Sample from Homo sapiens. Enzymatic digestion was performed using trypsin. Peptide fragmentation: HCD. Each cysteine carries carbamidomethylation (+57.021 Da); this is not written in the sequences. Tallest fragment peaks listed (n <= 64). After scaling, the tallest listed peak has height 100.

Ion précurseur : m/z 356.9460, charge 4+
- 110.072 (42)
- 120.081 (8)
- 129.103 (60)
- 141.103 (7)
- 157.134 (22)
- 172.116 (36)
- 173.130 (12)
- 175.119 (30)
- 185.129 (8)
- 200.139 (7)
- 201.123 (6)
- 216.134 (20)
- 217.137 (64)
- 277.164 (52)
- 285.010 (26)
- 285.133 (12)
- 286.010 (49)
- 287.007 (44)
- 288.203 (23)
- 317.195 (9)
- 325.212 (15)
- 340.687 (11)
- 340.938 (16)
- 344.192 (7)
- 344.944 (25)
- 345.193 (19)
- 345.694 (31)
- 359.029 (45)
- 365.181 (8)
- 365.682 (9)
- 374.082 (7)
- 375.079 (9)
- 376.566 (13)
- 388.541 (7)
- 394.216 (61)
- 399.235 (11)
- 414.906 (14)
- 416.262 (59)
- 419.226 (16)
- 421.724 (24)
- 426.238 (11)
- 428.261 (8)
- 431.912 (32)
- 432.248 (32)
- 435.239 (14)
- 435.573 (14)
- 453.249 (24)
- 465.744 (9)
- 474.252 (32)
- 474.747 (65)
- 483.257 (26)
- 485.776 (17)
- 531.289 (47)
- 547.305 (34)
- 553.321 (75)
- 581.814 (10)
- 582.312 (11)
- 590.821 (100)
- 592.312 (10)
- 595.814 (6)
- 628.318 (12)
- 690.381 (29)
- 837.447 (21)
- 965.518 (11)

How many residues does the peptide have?
The peptide has 11 residues.

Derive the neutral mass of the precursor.
Take the m/z, subtract 1.00728, multiply what remains by 4, and you get 1423.755 Da.

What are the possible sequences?
MISKQFHHQLR
Est. probability: 0.99

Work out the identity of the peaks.
H immonium at 110.07 | F immonium at 120.08 | internal IS-CO at 173.13 | y1 at 175.12 | internal IS at 201.12 | internal SK at 216.13 | a2 at 217.14 | y4^2+ at 277.16 | internal FH at 285.13 | y2 at 288.20 | internal SKQ at 344.19 | y5^2+ at 345.69 | y9^3+ at 394.22 | y3-NH3 at 399.24 | y3 at 416.26 | y6^2+ at 419.23 | y10^3+ at 431.91 | y10^3+ 13C at 432.25 | y7-NH3^2+ at 474.75 | y7^2+ at 483.26 | y8^2+ at 547.31 | y4 at 553.32 | y9-H2O^2+ at 581.81 | y9-NH3^2+ at 582.31 | y9^2+ at 590.82 | y5 at 690.38 | y6 at 837.45

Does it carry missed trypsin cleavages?
Missed sites: 1, after K4.

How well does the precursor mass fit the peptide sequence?
The calculated m/z equals 356.9449; accordingly, the error equals +3.0 ppm.

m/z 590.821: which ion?
At m/z 590.821: y9^2+, corresponding to the last 9 residues (SKQFHHQLR), charge 2+.

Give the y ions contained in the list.
y1, y2, y3, y4, y5, y6, y7, y8, y9 and y10.